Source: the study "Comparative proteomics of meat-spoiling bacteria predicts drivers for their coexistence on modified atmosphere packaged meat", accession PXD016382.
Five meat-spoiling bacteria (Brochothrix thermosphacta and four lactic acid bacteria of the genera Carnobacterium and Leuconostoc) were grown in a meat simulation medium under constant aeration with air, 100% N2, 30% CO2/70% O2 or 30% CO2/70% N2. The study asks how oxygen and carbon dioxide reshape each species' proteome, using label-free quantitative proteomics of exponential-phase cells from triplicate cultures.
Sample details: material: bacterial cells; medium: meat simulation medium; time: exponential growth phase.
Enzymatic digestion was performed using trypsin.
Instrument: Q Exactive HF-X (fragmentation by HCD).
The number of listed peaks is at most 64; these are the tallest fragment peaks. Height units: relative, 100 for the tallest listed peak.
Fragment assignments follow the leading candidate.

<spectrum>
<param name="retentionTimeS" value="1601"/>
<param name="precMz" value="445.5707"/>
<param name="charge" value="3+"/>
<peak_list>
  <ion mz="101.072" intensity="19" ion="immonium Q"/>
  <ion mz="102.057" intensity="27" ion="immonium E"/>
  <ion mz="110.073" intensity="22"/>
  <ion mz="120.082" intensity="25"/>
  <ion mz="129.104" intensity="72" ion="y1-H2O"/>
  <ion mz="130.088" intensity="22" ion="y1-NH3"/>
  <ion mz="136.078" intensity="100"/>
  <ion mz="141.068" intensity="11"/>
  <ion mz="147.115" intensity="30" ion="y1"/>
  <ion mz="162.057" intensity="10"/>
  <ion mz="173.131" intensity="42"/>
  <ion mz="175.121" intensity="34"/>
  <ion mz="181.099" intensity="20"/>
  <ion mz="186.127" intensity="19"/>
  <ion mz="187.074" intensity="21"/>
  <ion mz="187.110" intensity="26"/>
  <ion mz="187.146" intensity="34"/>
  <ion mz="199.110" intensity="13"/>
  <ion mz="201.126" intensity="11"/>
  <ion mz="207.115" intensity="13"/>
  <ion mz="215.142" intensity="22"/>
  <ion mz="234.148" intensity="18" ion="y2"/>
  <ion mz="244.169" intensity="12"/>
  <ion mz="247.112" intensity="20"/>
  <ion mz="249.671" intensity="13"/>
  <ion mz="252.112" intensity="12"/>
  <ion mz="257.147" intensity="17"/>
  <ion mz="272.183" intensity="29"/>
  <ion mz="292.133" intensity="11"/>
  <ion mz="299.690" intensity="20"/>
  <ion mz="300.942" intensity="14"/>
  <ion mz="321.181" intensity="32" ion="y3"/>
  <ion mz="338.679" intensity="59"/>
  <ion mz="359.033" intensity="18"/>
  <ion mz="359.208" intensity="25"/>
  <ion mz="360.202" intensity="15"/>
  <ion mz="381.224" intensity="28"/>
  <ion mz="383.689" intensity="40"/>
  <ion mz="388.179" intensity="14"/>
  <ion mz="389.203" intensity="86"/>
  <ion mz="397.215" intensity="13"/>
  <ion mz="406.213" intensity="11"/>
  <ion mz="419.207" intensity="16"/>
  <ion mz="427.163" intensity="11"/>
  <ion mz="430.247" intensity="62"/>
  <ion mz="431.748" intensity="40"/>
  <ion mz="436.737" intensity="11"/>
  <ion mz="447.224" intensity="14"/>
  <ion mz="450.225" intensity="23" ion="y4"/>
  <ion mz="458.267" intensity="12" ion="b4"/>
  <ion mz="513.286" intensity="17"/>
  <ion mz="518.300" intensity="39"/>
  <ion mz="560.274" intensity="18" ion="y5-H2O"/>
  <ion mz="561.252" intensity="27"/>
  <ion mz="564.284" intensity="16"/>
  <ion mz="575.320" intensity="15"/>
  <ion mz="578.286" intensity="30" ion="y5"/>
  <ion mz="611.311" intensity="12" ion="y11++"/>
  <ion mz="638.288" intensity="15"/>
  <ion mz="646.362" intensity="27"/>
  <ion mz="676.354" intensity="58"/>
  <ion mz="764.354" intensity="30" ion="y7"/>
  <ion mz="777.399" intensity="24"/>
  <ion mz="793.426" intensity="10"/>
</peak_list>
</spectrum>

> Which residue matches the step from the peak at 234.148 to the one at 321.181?
The distance between the peaks is 87.033, which fits the residue mass of serine (S), 87.032.

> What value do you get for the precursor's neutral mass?
That works out to 1333.690 Da: (m/z − 1.00728) × 3.

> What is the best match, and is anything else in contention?
LKDTLGEQESSK - very high